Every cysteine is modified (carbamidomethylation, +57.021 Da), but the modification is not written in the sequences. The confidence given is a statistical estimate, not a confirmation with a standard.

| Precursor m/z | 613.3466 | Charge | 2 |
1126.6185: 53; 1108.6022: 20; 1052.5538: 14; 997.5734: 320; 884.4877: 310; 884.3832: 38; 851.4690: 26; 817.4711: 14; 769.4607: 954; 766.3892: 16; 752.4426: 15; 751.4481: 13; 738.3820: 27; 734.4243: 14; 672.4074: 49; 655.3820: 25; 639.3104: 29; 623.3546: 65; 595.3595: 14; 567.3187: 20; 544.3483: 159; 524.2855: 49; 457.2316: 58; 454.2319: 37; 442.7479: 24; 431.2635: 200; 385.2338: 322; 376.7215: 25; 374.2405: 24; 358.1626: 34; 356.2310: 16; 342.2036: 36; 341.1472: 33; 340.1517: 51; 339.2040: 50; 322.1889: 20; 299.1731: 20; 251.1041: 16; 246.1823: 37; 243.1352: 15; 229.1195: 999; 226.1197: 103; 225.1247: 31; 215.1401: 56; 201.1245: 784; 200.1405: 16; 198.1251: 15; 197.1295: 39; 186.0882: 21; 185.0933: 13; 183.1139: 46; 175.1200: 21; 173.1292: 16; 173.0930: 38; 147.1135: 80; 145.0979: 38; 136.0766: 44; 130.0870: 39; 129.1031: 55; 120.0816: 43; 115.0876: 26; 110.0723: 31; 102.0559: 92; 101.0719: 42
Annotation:
  101.0719 Imm-Q
  102.0559 Imm-E
  129.1031 y1-H2O
  130.0870 y1-NH3
  147.1135 y1
  186.0882 int. GQ
  198.1251 int. PQ-CO
  201.1245 a2
  215.1401 int. EI-CO
  225.1247 int. EI-H2O
  226.1197 int. PQ
  229.1195 b2
  243.1352 int. EI
  246.1823 y2
  299.1731 int. QIG
  339.2040 int. PQI
  340.1517 int. EID-H2O
  341.1472 int. DPQ
  342.2036 b3
  356.2310 y3-H2O
  358.1626 int. EID
  374.2405 y3
  376.7215 y7-NH3++
  385.2338 y7++
  431.2635 y4
  442.7479 y8++
  454.2319 int. IDPQ
  457.2316 b4
  524.2855 int. PQIGQ
  544.3483 y5
  623.3546 int. PQIGQV
  655.3820 y6-NH3
  672.4074 y6
  769.4607 y7
  884.4877 y8
  997.5734 y9
  1108.6022 y10-H2O
  1126.6185 y10
Best candidate: VEIDPQIGQVK, 0.99
Calculated mass: 1224.6714 Da
Precursor error: +5.9 ppm
Cleavages seen: 10 of 10
Measured neutral mass: 1224.679 Da
Residues whose order the peaks leave open: none

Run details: Species sampled: Homo sapiens. Sample conditions: material: saliva; clinical group: healthy. Fragmentation used: HCD.